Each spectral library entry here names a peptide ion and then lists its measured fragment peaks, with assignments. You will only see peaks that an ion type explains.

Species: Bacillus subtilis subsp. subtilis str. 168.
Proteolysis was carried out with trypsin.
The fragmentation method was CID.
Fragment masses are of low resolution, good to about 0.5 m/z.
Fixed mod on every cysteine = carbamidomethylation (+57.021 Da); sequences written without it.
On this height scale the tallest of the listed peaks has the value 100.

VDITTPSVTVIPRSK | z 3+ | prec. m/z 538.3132
215.1 7 b2
328.3 2 b3
407.2 12 b8++
411.2 4 b4-H2O
429.3 3 b4
487.2 3 y4
488.4 1 y4 isotope
512.3 2 b5-H2O
593.1 29 y11++
643.5 67 y12++
700.2 100 y13++
757.6 31 y14++
Chance of being right: 99%